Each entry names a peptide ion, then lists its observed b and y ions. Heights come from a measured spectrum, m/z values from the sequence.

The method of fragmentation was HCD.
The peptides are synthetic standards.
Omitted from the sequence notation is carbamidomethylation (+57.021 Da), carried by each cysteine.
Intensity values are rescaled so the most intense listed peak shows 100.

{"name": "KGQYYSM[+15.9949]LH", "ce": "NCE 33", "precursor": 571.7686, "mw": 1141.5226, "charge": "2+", "mzs": [156.077, 269.161, 503.228, 666.292, 1014.435, 186.124, 314.182, 829.355, 477.246, 416.196, 640.309, 874.376, 987.460, 727.341], "intensities": [100, 19, 10, 8, 7, 6, 6, 6, 5, 4, 4, 4, 4, 3], "ion": ["y1", "y2", "y4", "y5", "y8", "b2", "b3", "y6", "b4", "y3", "b5", "b7", "b8", "b6"]}

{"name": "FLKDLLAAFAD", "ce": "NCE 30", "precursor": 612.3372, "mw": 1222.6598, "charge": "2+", "mzs": [872.524, 205.082, 801.487, 436.766, 1019.592, 134.045, 352.150, 401.247, 730.450, 617.366, 261.160, 504.282, 963.515, 423.187, 494.225, 510.300, 365.729], "intensities": [100, 56, 31, 20, 19, 16, 16, 14, 11, 7, 6, 6, 6, 3, 2, 2, 1], "ion": ["b8", "y2", "b7", "b8^2", "b9", "y1", "y3", "b7^2", "b6", "b5", "b2", "b4", "y9", "y4", "y5", "b9^2", "b6^2"]}

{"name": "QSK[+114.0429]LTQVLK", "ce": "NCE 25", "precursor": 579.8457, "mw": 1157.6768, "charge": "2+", "mzs": [588.372, 701.456, 147.113, 260.197, 487.324, 359.265, 472.300, 943.594, 515.816, 1030.625, 216.098, 1012.579, 458.236, 899.495, 672.367, 506.793], "intensities": [100, 76, 68, 59, 32, 30, 30, 27, 16, 12, 11, 11, 10, 7, 5, 4], "ion": ["y5", "y6", "y1", "y2", "y4", "y3", "y7^2", "y7", "y8^2", "y8", "b2", "b8", "b3", "b7", "b5", "b8^2"]}

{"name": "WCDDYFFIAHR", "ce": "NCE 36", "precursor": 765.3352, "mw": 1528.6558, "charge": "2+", "mzs": [175.119, 790.436, 643.367, 953.499, 383.215, 1183.553, 1068.526, 1343.584, 496.299, 312.178, 347.117, 577.171, 462.144], "intensities": [100, 86, 84, 71, 66, 66, 43, 40, 39, 31, 17, 3, 2], "ion": ["y1", "y6", "y5", "y7", "y3", "y9", "y8", "y10", "y4", "y2", "b2", "b4", "b3"]}

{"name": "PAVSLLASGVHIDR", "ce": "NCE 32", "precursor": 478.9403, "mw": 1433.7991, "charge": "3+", "mzs": [169.097, 854.448, 783.411, 540.289, 484.270, 696.379, 967.532, 175.119, 584.328, 270.648, 268.166, 392.209, 427.728, 403.230, 633.862, 468.282, 540.812, 639.357, 348.693, 1167.648, 290.146, 355.198, 630.851, 581.366, 669.380, 1080.616, 320.182, 796.456], "intensities": [100, 80, 66, 44, 35, 35, 35, 29, 29, 26, 21, 21, 21, 20, 19, 13, 13, 11, 9, 9, 8, 8, 8, 7, 7, 7, 3, 3], "ion": ["b2", "y8", "y7", "y4", "y9^2", "y6", "y9", "y1", "y11^2", "y4^2", "b3", "y7^2", "y8^2", "y3", "y12^2", "b5", "y10^2", "y5", "y6^2", "y11", "y2", "b4", "b13^2", "b6", "y13^2", "y10", "y5^2", "b9"]}

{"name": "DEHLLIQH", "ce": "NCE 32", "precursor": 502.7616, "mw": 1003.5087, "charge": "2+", "mzs": [156.077, 382.136, 495.220, 380.727, 284.135, 248.114, 510.303, 397.219, 245.077], "intensities": [100, 63, 42, 10, 9, 8, 8, 6, 2], "ion": ["y1", "b3", "b4", "y6^2", "y2", "b4^2", "y4", "y3", "b2"]}

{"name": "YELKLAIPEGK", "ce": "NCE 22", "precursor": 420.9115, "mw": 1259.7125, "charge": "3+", "mzs": [430.230, 215.618, 718.413, 484.811, 204.134, 293.113, 549.332, 359.710, 831.497, 416.252, 543.314, 727.435, 333.177, 428.269, 614.351, 272.160, 406.197, 647.376, 324.192, 534.292], "intensities": [100, 44, 36, 18, 14, 13, 13, 8, 7, 6, 5, 5, 4, 4, 4, 2, 2, 2, 1, 1], "ion": ["y4", "y4^2", "b6", "y9^2", "y2", "b2", "y10^2", "b6^2", "b7", "b7^2", "y5", "y7", "y3", "y8^2", "y6", "y5^2", "b3", "b5", "b5^2", "b4"]}

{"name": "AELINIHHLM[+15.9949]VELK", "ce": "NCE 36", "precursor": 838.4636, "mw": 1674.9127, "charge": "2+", "mzs": [201.087, 314.171, 260.197, 147.113, 791.441, 928.500, 541.298, 654.382, 427.255, 594.813, 1041.584, 885.486, 1022.545, 389.239, 488.308, 635.343, 748.427, 1188.619, 511.776, 1249.672, 521.296, 625.340, 644.348, 1135.629, 443.247], "intensities": [100, 65, 32, 26, 13, 13, 12, 10, 9, 9, 9, 8, 8, 7, 7, 7, 7, 5, 4, 4, 3, 3, 3, 3, 2], "ion": ["b2", "b3", "y2", "y1", "b7", "b8", "b5", "b6", "b4", "b10^2", "b9", "y7", "y8", "y3", "y4", "y5", "y6", "b10", "y8^2", "y10", "b9^2", "y10^2", "b11^2", "y9", "y7^2"]}

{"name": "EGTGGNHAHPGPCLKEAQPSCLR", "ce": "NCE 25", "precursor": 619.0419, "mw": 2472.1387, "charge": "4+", "mzs": [538.269, 632.318, 729.350, 806.900, 316.663, 710.342, 763.032, 861.360, 729.863, 782.039], "intensities": [100, 57, 29, 29, 14, 14, 14, 14, 7, 7], "ion": ["y14^3", "y5", "y20^3", "y14^2", "y5^2", "y19^3", "y21^3", "b9", "y12^2", "y22^3"]}

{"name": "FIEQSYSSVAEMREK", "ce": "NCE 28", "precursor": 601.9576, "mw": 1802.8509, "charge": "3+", "mzs": [772.357, 643.806, 707.835, 261.160, 828.898, 1036.509, 692.340, 518.758, 563.297, 600.290, 1286.604, 147.113, 862.445, 949.477, 390.202, 382.192, 475.242, 432.257, 1199.573], "intensities": [100, 22, 21, 20, 13, 9, 8, 7, 7, 6, 6, 5, 5, 5, 4, 3, 3, 1, 1], "ion": ["y13^2", "y11^2", "y12^2", "b2", "y14^2", "y9", "y5", "y9^2", "y4", "y10^2", "y11", "y1", "y7", "y8", "b3", "y6^2", "y8^2", "y3", "y10"]}